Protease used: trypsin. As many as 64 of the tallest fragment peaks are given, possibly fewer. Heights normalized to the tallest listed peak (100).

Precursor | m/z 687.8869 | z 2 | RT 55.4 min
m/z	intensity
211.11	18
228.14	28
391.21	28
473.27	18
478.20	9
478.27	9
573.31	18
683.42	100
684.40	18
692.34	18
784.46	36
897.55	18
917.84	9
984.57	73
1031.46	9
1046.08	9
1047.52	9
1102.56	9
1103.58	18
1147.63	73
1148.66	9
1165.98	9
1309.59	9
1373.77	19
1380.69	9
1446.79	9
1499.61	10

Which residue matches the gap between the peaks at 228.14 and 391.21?
The step is 163.07; tyrosine (Y) has residue mass 163.06 and matches it.

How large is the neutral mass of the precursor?
Neutral mass: 1373.759 Da; formula: (m/z − 1.00728) × 2.

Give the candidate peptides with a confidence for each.
NIYSLTPLLGQR (confidence 99%)

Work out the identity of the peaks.
y(4) at 473.27, y(6) at 683.42, y(7) at 784.46, y(8) at 897.55, y(9) at 984.57, y(10) at 1147.63, b(2) at 228.14, b(3) at 391.21, b(6) at 692.34, b(2)-NH3 at 211.11, b(5)-H2O at 573.31

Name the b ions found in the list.
b2, b3 and b6.

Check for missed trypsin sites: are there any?
No.

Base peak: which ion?
m/z 683.42 is y(6): the last 6 residues (PLLGQR), charge 1+.